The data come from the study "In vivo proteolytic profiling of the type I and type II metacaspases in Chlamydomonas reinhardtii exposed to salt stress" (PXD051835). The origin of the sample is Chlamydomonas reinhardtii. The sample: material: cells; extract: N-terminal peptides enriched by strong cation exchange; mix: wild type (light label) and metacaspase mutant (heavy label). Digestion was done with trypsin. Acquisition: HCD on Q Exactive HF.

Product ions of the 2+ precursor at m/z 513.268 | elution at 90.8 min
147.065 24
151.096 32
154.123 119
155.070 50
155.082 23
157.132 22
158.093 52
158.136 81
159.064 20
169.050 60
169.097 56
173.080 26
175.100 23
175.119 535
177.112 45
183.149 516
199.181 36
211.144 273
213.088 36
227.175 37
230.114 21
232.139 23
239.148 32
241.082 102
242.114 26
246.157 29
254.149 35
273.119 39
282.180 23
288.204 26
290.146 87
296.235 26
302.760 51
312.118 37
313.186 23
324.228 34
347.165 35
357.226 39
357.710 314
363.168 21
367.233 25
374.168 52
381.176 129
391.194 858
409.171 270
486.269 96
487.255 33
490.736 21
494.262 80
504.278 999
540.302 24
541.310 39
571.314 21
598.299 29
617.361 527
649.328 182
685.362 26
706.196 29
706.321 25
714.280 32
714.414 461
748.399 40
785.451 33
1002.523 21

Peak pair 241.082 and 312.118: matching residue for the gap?
gap=71.036; residue=alanine (A); residue mass=71.037

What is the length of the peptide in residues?
It has 9 residues.

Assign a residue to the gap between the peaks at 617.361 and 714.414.
The gap amounts to 97.053; the matching residue is proline (P) at residue mass 97.053.

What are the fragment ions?
175.119 y1
290.146 y2
391.194 y3
504.278 y4
617.361 y5
714.414 y6
357.710 y6^2
785.451 y7
241.082 b2
312.118 b3
409.171 b4
158.093 y1-NH3
273.119 y2-NH3
374.168 y3-NH3
486.269 y4-H2O
487.255 y4-NH3
213.088 a2
381.176 a4
169.097 internal-AP
183.149 internal-PL-CO
199.181 internal-LI-CO
211.144 internal-PL
227.175 internal-LI
282.180 internal-APL
324.228 internal-PLI
540.302 internal-PLITD

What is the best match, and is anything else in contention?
{"(pyro)-QEAPLITDR": 0.99}